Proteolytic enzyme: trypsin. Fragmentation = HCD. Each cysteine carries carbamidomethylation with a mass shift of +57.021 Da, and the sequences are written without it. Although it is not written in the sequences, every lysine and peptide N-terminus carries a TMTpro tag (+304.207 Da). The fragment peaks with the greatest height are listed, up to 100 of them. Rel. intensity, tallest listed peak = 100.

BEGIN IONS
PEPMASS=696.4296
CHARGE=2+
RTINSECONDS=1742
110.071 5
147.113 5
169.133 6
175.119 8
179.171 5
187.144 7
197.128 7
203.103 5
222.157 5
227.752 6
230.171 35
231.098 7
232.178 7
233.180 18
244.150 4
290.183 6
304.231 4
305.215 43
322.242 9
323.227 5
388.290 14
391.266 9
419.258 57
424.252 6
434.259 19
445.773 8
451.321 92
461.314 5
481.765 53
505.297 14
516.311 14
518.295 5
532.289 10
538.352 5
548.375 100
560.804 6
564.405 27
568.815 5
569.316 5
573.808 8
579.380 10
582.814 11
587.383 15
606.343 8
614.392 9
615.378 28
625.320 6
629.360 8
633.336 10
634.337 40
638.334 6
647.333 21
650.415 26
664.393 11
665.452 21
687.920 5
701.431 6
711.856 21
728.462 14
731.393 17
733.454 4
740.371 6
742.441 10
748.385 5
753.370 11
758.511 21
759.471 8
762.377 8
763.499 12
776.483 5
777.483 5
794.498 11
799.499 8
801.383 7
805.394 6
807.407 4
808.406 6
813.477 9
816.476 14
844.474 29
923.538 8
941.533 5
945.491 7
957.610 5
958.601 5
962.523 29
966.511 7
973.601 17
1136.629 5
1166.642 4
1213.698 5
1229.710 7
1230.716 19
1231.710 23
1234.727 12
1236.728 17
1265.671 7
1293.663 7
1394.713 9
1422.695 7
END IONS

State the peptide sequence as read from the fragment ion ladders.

Precursor m/z = 696.4296, charge = 2+, neutral mass = 1390.845 Da.

The y series goes from the C-terminus, and its starting value is water plus a proton (19.018):
y1 451.321: +432.303 = K(+304.21)
y2 548.375: +97.054 = P
y4 758.511: +210.136 = perhaps L/I + P (order unknown)
y6 958.601: +200.090 = perhaps A + E (order unknown)
Delta mass, final y ion to intact peptide (MH+): 433.25 = E with the terminal +304.21

b ladder from the N-terminus, baseline proton = 1.007:
b1 434.259: +433.252 = E with the terminal +304.21
b2 505.297: +71.038 = A
b3 634.337: +129.040 = E
b4 731.393: +97.056 = P
b5 844.474: +113.081 = L/I
b6 941.533: +97.059 = P
MH+ minus water minus the last b ion: 432.31 = K(+304.21)

Matched to EAEPIPK, 1390.832 Da calc. Note that the steps do not separate L from I.

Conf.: probable, 90%
Fragment assignments: 548.375: y2; 451.321: y1; 305.215: intact tag; 634.337: b3; 844.474: b5; 758.511: y4; 434.259: b1; 731.393: b4; 505.297: b2; 606.343: a3; 687.920: precursor-NH3 2+; 941.533: b6; 958.601: y6